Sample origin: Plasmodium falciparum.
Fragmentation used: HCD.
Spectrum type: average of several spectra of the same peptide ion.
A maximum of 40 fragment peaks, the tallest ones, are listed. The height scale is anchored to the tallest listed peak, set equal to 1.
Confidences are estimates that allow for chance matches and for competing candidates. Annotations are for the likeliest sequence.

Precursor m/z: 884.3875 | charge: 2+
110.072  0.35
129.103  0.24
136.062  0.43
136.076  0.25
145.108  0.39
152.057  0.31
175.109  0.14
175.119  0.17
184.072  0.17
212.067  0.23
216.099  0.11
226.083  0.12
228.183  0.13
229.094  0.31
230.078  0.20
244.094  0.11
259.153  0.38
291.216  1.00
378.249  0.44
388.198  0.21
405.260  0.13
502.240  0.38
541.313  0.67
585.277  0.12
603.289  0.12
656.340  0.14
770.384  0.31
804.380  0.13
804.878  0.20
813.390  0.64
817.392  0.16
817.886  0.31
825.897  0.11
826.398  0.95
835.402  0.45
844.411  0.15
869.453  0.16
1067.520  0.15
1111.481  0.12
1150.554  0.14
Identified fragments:
Y immonium	136.08
whole tag	145.11
NT internal	216.10
EN-H2O internal	226.08
ND internal	230.08
EN internal	244.09
b1	259.15
y1	291.22
y2	378.25
b2	388.20
b3	502.24
y3	541.31
b4-H2O	585.28
b4	603.29
y4	656.34
y5	770.38
p-H3PO4^2	835.40
y6	869.45
y8-H3PO4	1067.52
Peptide call: [iTRAQ4plex]-NENTS[Phospho]EVNDYSK[iTRAQ4plex]
Confidence: secure, 98%
Alternatives: -
Modified residues: an iTRAQ 4-plex tag on the N-terminus, phosphorylation on S5 and an iTRAQ 4-plex tag on K12 | Molecular formula: C64[13C]6H111N18[15N]2O31P | Calculated mass: 1766.7604 Da | Residues whose order the peaks leave open: S5-E6